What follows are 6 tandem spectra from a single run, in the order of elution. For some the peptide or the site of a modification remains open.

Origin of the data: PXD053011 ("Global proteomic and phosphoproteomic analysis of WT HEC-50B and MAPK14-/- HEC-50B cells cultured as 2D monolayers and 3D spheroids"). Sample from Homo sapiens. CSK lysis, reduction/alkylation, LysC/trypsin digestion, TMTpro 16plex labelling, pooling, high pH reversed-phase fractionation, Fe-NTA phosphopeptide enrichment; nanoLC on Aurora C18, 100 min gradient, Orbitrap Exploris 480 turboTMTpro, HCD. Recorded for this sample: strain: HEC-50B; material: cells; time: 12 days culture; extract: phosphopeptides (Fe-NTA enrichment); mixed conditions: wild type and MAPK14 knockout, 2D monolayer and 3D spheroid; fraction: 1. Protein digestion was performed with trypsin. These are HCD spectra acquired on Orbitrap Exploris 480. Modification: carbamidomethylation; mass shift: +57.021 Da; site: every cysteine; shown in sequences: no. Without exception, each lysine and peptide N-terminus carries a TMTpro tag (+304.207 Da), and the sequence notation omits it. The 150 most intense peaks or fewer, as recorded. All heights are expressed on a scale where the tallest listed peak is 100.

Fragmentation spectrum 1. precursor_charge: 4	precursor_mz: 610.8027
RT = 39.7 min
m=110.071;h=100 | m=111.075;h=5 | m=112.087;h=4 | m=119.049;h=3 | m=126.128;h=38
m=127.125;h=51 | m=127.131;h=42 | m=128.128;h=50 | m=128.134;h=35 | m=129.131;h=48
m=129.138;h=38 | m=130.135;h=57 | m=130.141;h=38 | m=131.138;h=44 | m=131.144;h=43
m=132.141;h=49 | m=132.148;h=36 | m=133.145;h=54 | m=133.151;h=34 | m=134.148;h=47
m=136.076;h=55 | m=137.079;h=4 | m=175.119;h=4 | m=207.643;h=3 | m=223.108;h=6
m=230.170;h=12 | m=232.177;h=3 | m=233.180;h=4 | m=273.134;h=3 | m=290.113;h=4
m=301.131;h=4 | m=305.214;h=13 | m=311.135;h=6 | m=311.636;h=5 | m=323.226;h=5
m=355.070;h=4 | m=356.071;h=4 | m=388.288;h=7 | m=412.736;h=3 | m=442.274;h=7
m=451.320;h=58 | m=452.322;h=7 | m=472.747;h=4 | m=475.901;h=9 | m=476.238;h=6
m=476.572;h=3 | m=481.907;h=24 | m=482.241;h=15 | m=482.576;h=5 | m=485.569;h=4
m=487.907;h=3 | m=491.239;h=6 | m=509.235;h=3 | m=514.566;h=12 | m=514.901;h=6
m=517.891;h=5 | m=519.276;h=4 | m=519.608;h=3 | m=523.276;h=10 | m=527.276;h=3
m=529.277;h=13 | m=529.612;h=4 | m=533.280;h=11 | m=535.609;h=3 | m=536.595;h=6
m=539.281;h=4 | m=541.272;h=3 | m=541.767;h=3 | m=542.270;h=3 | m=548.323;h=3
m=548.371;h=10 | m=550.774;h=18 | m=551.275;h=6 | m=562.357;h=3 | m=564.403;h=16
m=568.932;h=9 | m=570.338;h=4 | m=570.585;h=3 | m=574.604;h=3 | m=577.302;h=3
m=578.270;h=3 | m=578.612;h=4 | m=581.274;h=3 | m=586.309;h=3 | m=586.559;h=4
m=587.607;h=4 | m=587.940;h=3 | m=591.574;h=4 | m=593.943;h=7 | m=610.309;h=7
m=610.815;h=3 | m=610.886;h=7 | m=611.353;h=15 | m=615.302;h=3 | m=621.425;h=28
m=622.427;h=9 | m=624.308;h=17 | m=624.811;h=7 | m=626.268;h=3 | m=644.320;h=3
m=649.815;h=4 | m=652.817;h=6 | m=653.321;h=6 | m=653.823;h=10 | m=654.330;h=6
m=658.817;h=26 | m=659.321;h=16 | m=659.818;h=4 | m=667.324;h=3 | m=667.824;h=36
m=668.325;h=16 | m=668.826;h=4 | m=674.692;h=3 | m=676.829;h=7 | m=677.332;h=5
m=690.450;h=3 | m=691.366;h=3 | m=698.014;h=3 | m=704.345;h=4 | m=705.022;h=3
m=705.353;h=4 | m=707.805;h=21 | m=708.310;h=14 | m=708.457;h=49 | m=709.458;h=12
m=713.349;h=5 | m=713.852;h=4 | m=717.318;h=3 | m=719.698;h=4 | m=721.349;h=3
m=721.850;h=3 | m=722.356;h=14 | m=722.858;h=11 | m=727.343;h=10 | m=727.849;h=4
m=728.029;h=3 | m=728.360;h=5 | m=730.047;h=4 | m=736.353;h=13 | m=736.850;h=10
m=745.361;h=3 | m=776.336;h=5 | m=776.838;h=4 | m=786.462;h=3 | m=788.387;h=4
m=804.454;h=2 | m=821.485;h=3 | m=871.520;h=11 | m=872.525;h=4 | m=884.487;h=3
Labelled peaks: y1 +K = 451.32, y2 +L = 564.40, y3 +G = 621.43, y4 +S = 708.46, y5 +Y = 871.52, b1 +H = 442.27, b5 = 788.39, b6++ +R = 472.75, b14+++ = 626.27, y4-H2O = 690.45, b8-H3PO4++ = 550.77, b9-H3PO4++ = 624.31, b10-H3PO4++ = 667.82, b10-H2O++ = 707.81, b11-H3PO4++ = 736.35, b11-H2O++ = 776.34, parent-H3PO4++++ = 586.31, internal-HY-CO = 273.13, internal-HY = 301.13, immonium H = 110.07, immonium R-NH3 = 112.09, immonium Y = 136.08, tag ion = 305.21, reporter ion = 126.13, reporter ion = 127.13, reporter ion = 127.13, reporter ion = 128.13, reporter ion = 128.13, reporter ion = 129.13, reporter ion = 129.14, reporter ion = 130.14, reporter ion = 130.14, reporter ion = 131.14, reporter ion = 131.14, reporter ion = 132.14, reporter ion = 132.15, reporter ion = 133.15, reporter ion = 133.15, reporter ion = 134.15, immonium H 13C = 111.08, immonium Y 13C = 137.08, y1 13C = 452.32, b8-H3PO4++ 13C = 551.28, parent-H3PO4++++ 13C = 586.56, y3 13C = 622.43, b9-H3PO4++ 13C = 624.81, b10-H3PO4++ 13C = 668.33, b10-H3PO4++ 13C2 = 668.83, b10-H2O++ 13C = 708.31, y4 13C = 709.46, b11-H3PO4++ 13C = 736.85, b11-H2O++ 13C = 776.84, y5 13C = 872.53
Proposed peptide: HSGSDRSS[+79.9663]FSHYSGLK (confidence 70%); HSGSDRS[+79.9663]SFSHYSGLK (confidence 25%)
The site of the modification is ambiguous.
Organism: Homo sapiens

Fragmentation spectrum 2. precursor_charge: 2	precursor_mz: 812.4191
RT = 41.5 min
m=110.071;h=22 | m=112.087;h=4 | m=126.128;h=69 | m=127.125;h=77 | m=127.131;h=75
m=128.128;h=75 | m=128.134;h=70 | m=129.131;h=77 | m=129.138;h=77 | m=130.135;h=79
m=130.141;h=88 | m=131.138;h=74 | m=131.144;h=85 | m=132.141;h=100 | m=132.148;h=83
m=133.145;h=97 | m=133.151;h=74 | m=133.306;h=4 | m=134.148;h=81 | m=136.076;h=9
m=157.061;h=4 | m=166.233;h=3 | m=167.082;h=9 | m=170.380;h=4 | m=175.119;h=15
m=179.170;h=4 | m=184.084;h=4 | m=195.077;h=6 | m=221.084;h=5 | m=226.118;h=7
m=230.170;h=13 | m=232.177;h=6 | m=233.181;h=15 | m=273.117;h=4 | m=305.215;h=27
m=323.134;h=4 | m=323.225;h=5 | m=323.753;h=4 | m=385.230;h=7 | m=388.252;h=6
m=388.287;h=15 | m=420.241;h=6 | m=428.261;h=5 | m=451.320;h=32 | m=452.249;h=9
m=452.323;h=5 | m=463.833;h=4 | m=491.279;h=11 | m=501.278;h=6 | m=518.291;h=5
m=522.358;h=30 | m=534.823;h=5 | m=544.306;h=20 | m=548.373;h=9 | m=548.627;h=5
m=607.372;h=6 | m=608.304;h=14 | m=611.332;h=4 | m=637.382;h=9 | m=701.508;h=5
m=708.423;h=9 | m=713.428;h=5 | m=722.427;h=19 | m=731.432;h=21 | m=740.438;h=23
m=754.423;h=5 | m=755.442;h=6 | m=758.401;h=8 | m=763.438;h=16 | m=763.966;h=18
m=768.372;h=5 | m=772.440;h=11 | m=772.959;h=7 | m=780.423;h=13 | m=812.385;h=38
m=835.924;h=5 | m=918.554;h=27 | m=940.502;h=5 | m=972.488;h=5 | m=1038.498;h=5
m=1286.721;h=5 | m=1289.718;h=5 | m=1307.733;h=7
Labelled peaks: y1 +K = 451.32, y2 +A = 522.36, y3 +D = 637.38, y4 +A = 708.42, y6 +PL = 918.55, b1 +M[+15.9949] = 452.25, b3-H3PO4 = 608.30, parent-H3PO4++ = 763.44, parent-CH4SO++ = 780.42, tag ion = 305.22, reporter ion = 126.13, reporter ion = 127.13, reporter ion = 127.13, reporter ion = 128.13, reporter ion = 128.13, reporter ion = 129.13, reporter ion = 129.14, reporter ion = 130.14, reporter ion = 130.14, reporter ion = 131.14, reporter ion = 131.14, reporter ion = 132.14, reporter ion = 132.15, reporter ion = 133.15, reporter ion = 133.15, reporter ion = 134.15, y1 13C = 452.32
Proposed peptide: M[+15.9949]SS[+79.9663]PLADAK (confidence 85%); M[+15.9949]S[+79.9663]SPLADAK (confidence 15%)
The site of the modification is ambiguous.
PTMs: oxidation on M1 and phosphorylation on S3 | Formula: C54[13C]14H117N12[15N]4O24PS | Mass error: +0.0 ppm | Organism: Homo sapiens

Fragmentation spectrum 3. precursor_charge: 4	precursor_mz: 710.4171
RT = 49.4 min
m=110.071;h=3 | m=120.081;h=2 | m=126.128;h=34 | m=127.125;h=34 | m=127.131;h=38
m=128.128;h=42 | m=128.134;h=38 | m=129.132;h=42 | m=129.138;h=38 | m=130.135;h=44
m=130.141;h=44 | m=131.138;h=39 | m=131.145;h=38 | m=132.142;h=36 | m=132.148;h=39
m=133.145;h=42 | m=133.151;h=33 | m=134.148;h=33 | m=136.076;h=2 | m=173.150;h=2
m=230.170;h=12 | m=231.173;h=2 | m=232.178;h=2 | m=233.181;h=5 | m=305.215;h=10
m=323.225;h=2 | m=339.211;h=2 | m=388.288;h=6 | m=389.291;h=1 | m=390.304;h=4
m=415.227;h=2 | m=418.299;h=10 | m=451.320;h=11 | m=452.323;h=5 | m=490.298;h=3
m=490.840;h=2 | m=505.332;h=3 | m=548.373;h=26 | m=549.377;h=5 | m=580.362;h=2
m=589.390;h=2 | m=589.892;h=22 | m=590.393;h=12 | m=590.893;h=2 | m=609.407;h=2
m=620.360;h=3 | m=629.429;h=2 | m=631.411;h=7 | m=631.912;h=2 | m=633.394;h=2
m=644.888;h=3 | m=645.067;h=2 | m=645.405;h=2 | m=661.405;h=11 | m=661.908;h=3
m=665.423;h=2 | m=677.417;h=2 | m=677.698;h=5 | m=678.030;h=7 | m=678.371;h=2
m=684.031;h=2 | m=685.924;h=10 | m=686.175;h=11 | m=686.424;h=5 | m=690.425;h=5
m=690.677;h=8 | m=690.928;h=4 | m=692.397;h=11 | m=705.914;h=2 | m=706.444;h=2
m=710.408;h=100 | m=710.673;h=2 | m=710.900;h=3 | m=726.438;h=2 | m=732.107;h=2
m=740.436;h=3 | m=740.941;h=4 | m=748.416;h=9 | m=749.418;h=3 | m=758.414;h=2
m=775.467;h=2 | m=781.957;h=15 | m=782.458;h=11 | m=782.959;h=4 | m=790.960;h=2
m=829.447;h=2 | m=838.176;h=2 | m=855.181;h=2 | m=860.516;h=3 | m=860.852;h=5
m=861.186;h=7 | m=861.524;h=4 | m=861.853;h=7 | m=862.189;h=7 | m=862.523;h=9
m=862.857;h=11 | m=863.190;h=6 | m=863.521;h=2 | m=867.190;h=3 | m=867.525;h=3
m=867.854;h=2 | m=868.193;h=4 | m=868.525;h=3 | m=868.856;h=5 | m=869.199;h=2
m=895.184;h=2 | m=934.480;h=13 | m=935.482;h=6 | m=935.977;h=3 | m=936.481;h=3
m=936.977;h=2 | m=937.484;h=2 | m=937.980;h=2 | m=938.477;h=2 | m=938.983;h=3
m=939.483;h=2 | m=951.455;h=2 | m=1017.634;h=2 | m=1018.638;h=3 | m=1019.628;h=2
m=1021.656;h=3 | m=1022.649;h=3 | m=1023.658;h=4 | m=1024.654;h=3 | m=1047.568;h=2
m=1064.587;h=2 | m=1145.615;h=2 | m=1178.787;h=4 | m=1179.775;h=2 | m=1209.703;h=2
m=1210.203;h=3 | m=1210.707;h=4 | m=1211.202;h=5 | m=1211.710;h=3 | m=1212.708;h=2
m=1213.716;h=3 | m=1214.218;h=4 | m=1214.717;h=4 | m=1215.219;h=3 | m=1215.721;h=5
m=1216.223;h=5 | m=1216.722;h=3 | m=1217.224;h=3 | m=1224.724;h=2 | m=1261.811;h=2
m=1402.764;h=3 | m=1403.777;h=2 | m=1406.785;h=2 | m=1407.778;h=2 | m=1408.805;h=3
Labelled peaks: y1 +K = 451.32, y2 +P = 548.37, y3++ +K = 490.84, y5 +PT = 1178.79, y5++ = 589.89, b1 +I = 418.30, b2 +S = 505.33, b3 +Q = 633.39, b4 +D = 748.42, b6 +AD = 934.48, b7 +L = 1047.57, b8++ +K = 740.44, y6-H3PO4 = 1261.81, y6-H3PO4++ = 631.41, b9-H3PO4++ = 781.96, a1 = 390.30, parent-H3PO4++++ = 685.92, parent-H2O++++ = 705.91, tag ion = 305.22, reporter ion = 126.13, reporter ion = 127.13, reporter ion = 127.13, reporter ion = 128.13, reporter ion = 128.13, reporter ion = 129.13, reporter ion = 129.14, reporter ion = 130.14, reporter ion = 130.14, reporter ion = 131.14, reporter ion = 131.15, reporter ion = 132.14, reporter ion = 132.15, reporter ion = 133.15, reporter ion = 133.15, reporter ion = 134.15, y1 13C = 452.32, y2 13C = 549.38, y5++ 13C = 590.39, y5++ 13C2 = 590.89, y6-H3PO4++ 13C = 631.91, parent-H3PO4++++ 13C = 686.18, parent-H3PO4++++ 13C2 = 686.42, b8++ 13C = 740.94, b4 13C = 749.42, b9-H3PO4++ 13C = 782.46, b9-H3PO4++ 13C2 = 782.96, b6 13C = 935.48, b6 13C2 = 936.48, b6 13C3 = 937.48
Proposed peptide: ISQDADLKT[+79.9663]PTKPK (confidence 99%)
PTMs: phosphorylation on T9 | Formula: C99[13C]28H217N22[15N]8O38P | Mass error: -0.6 ppm | Organism: Homo sapiens

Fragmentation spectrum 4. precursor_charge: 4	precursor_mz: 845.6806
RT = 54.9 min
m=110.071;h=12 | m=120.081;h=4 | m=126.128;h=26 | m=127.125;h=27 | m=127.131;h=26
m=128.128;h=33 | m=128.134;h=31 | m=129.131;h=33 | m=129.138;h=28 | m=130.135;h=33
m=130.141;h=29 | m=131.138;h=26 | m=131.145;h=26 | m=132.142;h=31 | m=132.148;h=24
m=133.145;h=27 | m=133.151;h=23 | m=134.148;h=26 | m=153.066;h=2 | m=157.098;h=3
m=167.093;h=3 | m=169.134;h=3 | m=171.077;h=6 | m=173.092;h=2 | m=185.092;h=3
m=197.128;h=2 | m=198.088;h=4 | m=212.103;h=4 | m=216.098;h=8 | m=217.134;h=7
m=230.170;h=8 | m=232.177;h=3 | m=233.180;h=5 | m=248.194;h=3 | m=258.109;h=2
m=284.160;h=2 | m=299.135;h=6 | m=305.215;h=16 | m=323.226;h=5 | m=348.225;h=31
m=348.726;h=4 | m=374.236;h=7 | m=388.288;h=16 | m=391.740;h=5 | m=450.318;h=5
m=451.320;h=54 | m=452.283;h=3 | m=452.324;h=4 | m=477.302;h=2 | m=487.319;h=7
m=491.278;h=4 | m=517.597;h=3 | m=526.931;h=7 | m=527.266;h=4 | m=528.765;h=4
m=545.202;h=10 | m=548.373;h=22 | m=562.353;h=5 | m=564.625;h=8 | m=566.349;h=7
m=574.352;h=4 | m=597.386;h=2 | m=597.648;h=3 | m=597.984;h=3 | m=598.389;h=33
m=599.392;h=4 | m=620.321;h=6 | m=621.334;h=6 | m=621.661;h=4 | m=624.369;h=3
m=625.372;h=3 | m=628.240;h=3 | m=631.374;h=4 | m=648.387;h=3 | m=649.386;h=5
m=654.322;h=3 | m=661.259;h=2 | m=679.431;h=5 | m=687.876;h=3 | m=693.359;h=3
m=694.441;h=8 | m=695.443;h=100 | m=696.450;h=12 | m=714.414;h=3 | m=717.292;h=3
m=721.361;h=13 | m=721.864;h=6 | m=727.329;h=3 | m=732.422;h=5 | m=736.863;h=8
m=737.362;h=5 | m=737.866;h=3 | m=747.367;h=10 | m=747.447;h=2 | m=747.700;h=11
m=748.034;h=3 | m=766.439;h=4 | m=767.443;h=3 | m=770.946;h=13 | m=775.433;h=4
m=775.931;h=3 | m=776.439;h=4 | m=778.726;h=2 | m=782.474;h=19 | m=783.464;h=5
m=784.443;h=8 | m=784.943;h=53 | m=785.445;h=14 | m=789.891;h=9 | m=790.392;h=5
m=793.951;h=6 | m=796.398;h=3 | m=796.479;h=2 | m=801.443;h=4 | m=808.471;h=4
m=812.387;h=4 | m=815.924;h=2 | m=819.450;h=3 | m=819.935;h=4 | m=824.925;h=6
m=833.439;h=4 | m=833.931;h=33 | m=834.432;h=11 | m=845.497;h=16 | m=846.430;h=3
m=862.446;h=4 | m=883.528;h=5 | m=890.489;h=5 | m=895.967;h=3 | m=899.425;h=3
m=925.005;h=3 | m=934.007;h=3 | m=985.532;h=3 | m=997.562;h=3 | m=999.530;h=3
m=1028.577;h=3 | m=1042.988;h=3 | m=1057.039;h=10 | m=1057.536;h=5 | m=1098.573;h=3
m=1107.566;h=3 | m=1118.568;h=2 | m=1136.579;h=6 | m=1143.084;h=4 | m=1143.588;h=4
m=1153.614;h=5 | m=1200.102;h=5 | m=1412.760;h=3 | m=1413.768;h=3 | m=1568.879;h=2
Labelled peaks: y1 +K = 451.32, y2 +F = 598.39, y3 +P = 695.44, y3++ = 348.23, y4 +S = 782.47, y4++ = 391.74, y5 +T = 883.53, y6 +N = 997.56, b10++ = 833.93, b2-H3PO4 = 487.32, b3-H3PO4 = 574.35, b3-H2O = 654.32, b4-H3PO4 = 631.37, b5-H3PO4 = 732.42, b5-H2O = 812.39, b6-H3PO4 = 819.45, b6-H2O = 899.43, b9-H3PO4 = 1136.58, b10-H3PO4 = 1568.88, b10-H3PO4++ = 784.94, b10-H2O++ = 824.93, b12-H3PO4++ = 890.49, b13-H3PO4++ = 934.01, b14-H3PO4++ = 999.53, b15-H3PO4++ = 1057.04, b16-H3PO4++ = 1107.57, b17-H3PO4++ = 1143.08, b18-H3PO4++ = 1200.10, internal-SP-CO = 157.10, internal-TA = 173.09, internal-SP = 185.09, internal-NT-H2O = 198.09, internal-PN = 212.10, internal-NT = 216.10, internal-PNS = 299.14, internal-PNSMD = 545.20, internal-EK = 562.35, internal-SEK = 649.39, immonium F = 120.08, tag ion = 305.22, reporter ion = 126.13, reporter ion = 127.13, reporter ion = 127.13, reporter ion = 128.13, reporter ion = 128.13, reporter ion = 129.13, reporter ion = 129.14, reporter ion = 130.14, reporter ion = 130.14, reporter ion = 131.14, reporter ion = 131.15, reporter ion = 132.14, reporter ion = 132.15, reporter ion = 133.15, reporter ion = 133.15, reporter ion = 134.15, y3++ 13C = 348.73, y1 13C = 452.32, y2 13C = 599.39, y3 13C = 696.45, b10-H3PO4++ 13C = 785.45, b10++ 13C = 834.43, b15-H3PO4++ 13C = 1057.54, b17-H3PO4++ 13C = 1143.59
Proposed peptide: S[+79.9663]ISGTSTSEKPNSMDTANTSPFK (confidence 90%); SIS[+79.9663]GTSTSEKPNSMDTANTSPFK (confidence 5%)
The site of the modification is ambiguous.
PTMs: phosphorylation on S1 | Formula: C122[13C]21H235N30[15N]6O52PS | Mass error: +2.9 ppm | Organism: Homo sapiens

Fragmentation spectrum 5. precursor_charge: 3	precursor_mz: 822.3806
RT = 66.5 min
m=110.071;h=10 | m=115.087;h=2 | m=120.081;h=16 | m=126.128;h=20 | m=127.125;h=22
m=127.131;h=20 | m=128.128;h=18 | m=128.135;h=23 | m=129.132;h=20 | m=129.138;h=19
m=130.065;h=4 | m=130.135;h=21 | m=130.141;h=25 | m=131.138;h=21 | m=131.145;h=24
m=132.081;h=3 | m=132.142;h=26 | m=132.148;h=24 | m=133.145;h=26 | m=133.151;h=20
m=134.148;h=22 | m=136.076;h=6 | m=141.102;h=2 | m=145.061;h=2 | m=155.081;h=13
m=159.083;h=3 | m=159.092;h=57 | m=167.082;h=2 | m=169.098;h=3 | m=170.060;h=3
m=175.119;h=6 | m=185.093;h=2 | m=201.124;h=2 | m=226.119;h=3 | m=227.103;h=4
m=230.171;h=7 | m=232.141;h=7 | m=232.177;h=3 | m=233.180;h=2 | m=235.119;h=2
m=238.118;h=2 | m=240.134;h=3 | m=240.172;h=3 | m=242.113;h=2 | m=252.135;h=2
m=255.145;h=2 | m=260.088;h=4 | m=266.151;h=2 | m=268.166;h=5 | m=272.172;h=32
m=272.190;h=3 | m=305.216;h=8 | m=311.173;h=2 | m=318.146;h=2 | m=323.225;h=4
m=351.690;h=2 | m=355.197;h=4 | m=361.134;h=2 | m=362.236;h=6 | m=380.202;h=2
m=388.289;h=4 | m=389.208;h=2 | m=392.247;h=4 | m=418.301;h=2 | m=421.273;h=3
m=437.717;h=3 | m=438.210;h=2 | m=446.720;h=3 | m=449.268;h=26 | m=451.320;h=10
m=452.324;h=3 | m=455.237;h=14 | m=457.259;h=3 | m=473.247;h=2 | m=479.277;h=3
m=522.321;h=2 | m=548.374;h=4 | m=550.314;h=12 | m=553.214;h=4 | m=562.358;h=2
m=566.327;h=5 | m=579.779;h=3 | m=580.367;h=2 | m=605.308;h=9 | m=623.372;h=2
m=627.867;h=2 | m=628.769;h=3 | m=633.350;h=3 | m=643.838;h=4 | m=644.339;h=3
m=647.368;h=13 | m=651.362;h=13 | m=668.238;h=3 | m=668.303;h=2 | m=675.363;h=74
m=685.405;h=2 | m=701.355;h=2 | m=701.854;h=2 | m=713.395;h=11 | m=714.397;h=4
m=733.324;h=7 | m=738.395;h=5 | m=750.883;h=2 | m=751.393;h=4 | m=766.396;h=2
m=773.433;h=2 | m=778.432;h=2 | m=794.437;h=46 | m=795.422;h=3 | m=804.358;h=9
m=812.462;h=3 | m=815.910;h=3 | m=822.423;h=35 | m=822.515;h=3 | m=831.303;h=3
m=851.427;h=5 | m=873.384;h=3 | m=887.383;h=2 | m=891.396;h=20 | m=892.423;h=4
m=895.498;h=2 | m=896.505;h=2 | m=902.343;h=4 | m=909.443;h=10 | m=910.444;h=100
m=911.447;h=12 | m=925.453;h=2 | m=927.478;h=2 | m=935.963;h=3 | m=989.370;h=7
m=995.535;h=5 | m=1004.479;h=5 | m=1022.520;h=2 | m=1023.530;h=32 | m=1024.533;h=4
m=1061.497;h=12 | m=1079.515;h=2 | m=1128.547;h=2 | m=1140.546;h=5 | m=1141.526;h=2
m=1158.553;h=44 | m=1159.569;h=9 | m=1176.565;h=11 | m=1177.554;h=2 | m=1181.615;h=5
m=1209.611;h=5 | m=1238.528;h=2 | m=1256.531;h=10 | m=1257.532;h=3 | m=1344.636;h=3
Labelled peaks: y1 +R = 175.12, y2 +P = 272.17, y4 +NS[+79.9663] = 553.21, y5 +D = 668.24, y6 +Y = 831.30, y7 +A = 902.34, y8 +S = 989.37, y11 +PGL = 1256.53, y11++ = 628.77, b1 +S = 392.25, b2 +S = 479.28, b3 +A = 550.31, b4 +T = 651.36, b5 +S = 738.40, b6 +G = 795.42, b7 +D = 910.44, b8 +I = 1023.53, b9 +W = 1209.61, y2-NH3 = 255.15, y4-H3PO4 = 455.24, y6-H3PO4 = 733.32, y7-H3PO4 = 804.36, y8-H3PO4 = 891.40, y9-H3PO4 = 1004.48, y10-H3PO4 = 1061.50, y11-H3PO4 = 1158.55, y11-H2O = 1238.53, y11-H3PO4++ = 579.78, y12-H3PO4 = 1344.64, b4-H2O = 633.35, a3 = 522.32, a4 = 623.37, a8 = 995.54, a9 = 1181.62, internal-SG = 145.06, internal-PG = 155.08, internal-LS = 201.12, internal-SGD = 260.09, internal-PGL = 268.17, internal-PGLS = 355.20, internal-TSGD = 361.13, immonium Y = 136.08, immonium W = 159.09, tag ion = 305.22, reporter ion = 126.13, reporter ion = 127.13, reporter ion = 127.13, reporter ion = 128.13, reporter ion = 128.14, reporter ion = 129.13, reporter ion = 129.14, reporter ion = 130.14, reporter ion = 130.14, reporter ion = 131.14, reporter ion = 131.15, reporter ion = 132.14, reporter ion = 132.15, reporter ion = 133.15, reporter ion = 133.15, reporter ion = 134.15, b7 13C = 911.45, b8 13C = 1024.53, y11 13C = 1257.53
Proposed peptide: SSATSGDIWPGLSAYDNS[+79.9663]PR (confidence 99%)
PTMs: phosphorylation on S18 | Formula: C97[13C]7H159N26[15N]2O39P | Mass error: -1.3 ppm | Organism: Homo sapiens

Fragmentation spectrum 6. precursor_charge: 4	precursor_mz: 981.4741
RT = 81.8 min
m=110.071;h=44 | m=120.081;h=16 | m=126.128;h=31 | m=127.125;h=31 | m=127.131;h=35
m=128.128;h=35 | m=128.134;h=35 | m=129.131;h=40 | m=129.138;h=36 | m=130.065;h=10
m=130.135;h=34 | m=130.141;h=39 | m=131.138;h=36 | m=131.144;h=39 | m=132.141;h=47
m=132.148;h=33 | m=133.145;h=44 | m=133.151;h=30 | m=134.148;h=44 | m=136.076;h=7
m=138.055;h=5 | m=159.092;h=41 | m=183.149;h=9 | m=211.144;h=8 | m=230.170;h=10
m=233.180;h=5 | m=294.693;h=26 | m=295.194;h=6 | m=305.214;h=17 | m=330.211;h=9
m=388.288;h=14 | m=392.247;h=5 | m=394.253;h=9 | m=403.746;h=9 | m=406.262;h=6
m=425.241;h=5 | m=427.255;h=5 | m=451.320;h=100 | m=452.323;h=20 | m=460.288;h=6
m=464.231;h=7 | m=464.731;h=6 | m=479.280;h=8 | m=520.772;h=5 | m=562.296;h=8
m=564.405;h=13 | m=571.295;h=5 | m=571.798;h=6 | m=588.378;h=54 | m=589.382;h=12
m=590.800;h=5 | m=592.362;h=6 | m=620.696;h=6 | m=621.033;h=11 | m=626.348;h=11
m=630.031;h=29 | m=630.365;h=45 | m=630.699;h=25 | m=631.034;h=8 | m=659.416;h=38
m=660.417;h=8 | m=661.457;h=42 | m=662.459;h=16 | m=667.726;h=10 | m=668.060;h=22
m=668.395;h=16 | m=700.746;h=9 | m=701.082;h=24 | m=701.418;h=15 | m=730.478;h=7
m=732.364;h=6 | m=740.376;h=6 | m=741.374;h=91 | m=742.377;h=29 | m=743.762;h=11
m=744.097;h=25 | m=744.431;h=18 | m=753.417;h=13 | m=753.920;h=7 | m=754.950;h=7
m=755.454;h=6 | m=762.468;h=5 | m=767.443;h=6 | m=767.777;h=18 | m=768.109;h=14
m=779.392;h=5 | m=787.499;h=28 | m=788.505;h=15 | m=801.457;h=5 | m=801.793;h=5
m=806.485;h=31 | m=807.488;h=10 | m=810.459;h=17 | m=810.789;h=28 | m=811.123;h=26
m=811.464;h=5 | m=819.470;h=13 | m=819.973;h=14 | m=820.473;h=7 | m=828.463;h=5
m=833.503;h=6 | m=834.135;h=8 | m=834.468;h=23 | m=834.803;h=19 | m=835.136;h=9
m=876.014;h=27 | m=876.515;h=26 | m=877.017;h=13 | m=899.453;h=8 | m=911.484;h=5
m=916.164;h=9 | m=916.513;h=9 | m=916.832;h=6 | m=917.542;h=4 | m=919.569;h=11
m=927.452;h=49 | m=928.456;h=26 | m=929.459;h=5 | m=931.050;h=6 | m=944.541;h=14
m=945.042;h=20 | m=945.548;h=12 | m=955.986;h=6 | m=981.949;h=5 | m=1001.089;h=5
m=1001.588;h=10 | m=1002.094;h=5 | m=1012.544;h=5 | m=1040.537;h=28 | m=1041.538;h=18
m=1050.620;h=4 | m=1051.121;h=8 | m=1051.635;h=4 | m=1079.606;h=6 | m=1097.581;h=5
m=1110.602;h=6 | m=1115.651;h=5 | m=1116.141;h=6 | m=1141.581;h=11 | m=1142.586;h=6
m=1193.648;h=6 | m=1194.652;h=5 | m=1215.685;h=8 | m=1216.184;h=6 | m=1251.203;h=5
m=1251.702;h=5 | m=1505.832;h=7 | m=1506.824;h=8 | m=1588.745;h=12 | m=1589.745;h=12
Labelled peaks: y1 +K = 451.32, y2 +H = 588.38, y2++ = 294.69, y3 +A = 659.42, y3++ = 330.21, y4 +F = 806.49, y4++ = 403.75, y5 +L = 919.57, y5++ = 460.29, y11 = 1505.83, y11++ = 753.42, b1 +S = 392.25, b2 +S = 479.28, b3 +F = 626.35, b4 +D = 741.37, b5 +W = 927.45, b6 +L = 1040.54, b7 +T = 1141.58, b12 = 1588.75, a5 = 899.45, a6 = 1012.54, internal-PL-CO = 183.15, internal-PL = 211.14, internal-DPLV = 425.24, internal-PLVDH = 562.30, immonium H = 110.07, immonium F = 120.08, immonium W = 159.09, tag ion = 305.21, reporter ion = 126.13, reporter ion = 127.13, reporter ion = 127.13, reporter ion = 128.13, reporter ion = 128.13, reporter ion = 129.13, reporter ion = 129.14, reporter ion = 130.14, reporter ion = 130.14, reporter ion = 131.14, reporter ion = 131.14, reporter ion = 132.14, reporter ion = 132.15, reporter ion = 133.15, reporter ion = 133.15, reporter ion = 134.15, y2++ 13C = 295.19, y1 13C = 452.32, y2 13C = 589.38, y3 13C = 660.42, b4 13C = 742.38, y11++ 13C = 753.92, y4 13C = 807.49, b5 13C = 928.46, b5 13C2 = 929.46, b6 13C = 1041.54, b7 13C = 1142.59, y11 13C = 1506.82, b12 13C = 1589.75
Proposed peptide: SSFDWLTGSSTDPLVDHTS[+79.9663]PSSDSLLFAHK (confidence 65%); SSFDWLTGSSTDPLVDHT[+79.9663]SPSSDSLLFAHK (confidence 10%); SSFDWLTGS[+79.9663]STDPLVDHTSPSSDSLLFAHK (confidence 5%); none of these (confidence 20%)
The site of the modification is ambiguous.
Organism: Homo sapiens